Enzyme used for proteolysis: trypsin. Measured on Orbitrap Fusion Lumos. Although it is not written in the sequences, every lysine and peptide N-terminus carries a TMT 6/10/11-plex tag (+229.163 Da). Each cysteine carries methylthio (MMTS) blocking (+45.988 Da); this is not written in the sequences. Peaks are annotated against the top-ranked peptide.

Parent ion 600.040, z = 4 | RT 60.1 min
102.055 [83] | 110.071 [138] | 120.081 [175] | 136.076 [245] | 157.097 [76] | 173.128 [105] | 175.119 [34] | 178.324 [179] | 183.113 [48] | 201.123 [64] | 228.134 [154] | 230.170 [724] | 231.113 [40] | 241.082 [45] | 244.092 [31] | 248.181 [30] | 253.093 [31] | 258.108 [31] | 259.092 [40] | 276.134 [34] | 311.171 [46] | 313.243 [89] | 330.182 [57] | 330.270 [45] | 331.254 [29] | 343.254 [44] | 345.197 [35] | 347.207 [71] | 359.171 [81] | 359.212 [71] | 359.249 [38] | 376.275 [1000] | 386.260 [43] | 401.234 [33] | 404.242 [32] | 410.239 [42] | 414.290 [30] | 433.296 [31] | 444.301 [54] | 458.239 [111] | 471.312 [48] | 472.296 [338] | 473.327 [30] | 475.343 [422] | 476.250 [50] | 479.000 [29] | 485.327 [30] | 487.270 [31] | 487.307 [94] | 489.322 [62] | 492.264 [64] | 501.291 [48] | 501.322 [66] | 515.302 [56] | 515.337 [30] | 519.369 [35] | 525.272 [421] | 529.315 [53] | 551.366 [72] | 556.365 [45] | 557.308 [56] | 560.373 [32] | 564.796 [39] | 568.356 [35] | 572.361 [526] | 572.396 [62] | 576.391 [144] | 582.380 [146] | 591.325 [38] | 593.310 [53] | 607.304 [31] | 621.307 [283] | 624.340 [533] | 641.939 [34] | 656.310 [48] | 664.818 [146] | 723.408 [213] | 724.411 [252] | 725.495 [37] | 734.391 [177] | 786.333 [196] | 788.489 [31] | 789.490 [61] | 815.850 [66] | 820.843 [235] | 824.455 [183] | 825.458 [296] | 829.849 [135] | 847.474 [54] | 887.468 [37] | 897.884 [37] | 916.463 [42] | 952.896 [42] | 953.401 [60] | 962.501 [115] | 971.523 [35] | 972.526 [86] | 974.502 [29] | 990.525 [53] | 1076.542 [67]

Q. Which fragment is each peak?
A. E immonium = 102.055, H immonium = 110.071, F immonium = 120.081, Y immonium = 136.076, whole tag = 230.170, b1 = 345.197, y1-NH3 = 359.249, y1 = 376.275, y2 = 475.343, b2 = 492.264, y3 = 576.391, a3 = 593.310, b8 2+ = 607.304, b3 = 621.307, b9-NH3 2+ = 656.310, b9 2+ = 664.818, b4 = 734.391, b10 2+ = 786.333, b11-H2O 2+ = 820.843, b11 2+ = 829.849, b5 = 847.474, b13-H2O 2+ = 952.896, b13-H2O 2+ 13C = 953.401, b6 = 962.501, b7 = 1076.542

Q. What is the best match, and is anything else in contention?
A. DFEIIDNHDY(+79.97)SYTVK
Certainty: 95%

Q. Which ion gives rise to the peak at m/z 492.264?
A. The ion b2 accounts for m/z 492.264: the first 2 residues (DF), charge 1+.

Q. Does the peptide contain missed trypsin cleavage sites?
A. Count: 0.